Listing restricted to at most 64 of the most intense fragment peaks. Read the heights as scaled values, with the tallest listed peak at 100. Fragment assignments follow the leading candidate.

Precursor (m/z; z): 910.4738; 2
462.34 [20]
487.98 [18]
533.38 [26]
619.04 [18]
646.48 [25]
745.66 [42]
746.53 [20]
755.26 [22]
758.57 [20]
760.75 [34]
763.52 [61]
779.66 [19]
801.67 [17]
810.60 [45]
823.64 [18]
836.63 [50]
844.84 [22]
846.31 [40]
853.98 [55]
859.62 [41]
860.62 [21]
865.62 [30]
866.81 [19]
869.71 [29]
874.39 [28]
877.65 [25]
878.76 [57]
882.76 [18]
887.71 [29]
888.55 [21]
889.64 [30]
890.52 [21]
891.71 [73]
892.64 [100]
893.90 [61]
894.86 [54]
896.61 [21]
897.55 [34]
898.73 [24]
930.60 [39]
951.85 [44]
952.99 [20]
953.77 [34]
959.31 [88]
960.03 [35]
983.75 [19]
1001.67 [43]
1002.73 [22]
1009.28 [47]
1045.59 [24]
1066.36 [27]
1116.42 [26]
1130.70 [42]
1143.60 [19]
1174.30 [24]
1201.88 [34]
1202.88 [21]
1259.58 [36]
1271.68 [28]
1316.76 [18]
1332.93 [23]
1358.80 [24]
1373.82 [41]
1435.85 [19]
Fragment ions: 462.34: y(4); 533.38: y(5); 646.48: y(6); 745.66: y(7); 859.62: y(8); 930.60: y(9); 1001.67: y(10); 1130.70: y(11); 1259.58: y(12); 1316.76: y(13); 1373.82: y(14); 810.60: y(16)²⁺; 853.98: y(17)²⁺; 1358.80: b(14); 746.53: y(7)+i; 860.62: y(8)+i; 1002.73: y(10)+i
Interpretation: ISVM(ox)GGEQ(deam)AANVLATITK
Confidence: secure
PTMs: oxidation on M4 and deamidation on Q8 | Formula: C77H134N20O28S | Theoretical neutral mass: 1818.9397 Da | Precursor mass error: -3.7 ppm | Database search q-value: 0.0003 | Neutral mass: 1818.933 Da

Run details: The material is from Homo sapiens. Sample details: strain: HEK293T; material: cells; treatment: bait: MALAT1-targeting guide RNA; method: CARPID proximity labelling, LC-MS/MS. The protease used was trypsin. MS2 resolution: low (0.5 m/z tolerance).